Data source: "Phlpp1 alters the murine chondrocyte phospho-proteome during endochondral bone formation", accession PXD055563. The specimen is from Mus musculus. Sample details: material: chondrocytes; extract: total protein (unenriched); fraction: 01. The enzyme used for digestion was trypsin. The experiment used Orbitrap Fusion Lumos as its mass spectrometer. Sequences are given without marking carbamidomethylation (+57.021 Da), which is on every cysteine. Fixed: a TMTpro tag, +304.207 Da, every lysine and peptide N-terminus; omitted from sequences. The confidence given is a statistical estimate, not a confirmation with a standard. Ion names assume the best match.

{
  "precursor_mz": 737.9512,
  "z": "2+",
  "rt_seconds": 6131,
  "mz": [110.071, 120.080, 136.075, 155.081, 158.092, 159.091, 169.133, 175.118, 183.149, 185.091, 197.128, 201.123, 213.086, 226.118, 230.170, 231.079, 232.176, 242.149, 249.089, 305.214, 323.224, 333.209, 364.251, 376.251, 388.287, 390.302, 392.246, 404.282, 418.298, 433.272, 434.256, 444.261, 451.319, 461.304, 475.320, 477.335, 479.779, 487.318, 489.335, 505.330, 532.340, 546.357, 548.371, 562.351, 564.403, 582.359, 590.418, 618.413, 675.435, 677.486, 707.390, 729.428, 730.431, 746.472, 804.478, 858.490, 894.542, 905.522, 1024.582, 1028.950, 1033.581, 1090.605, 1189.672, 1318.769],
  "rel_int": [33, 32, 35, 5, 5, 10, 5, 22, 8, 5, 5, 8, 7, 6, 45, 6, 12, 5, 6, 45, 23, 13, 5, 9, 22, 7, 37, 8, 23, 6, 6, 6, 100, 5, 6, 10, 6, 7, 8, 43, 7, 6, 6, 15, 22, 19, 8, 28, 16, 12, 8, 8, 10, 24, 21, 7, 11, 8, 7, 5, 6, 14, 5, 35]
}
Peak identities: 120.080 imm(F), 305.214 tag ion, 364.251 a1, 392.246 b1, 451.319 y1, 477.335 a2, 487.318 b2-H2O, 505.330 b2, 582.359 y2, 590.418 a3, 618.413 b3, 729.428 y3, 746.472 b4, 1024.582 b6
Leading candidate: SLIQFMK (99%)
Theoretical neutral mass: 1473.8875 Da
Precursor error: +0.3 ppm
Share of listed intensity explained: 39%
Bond coverage: 6 of 6
Protein match: Carboxypeptidase D (Cpd, O89001)
Location: 783-789
Residues whose order the peaks leave open: none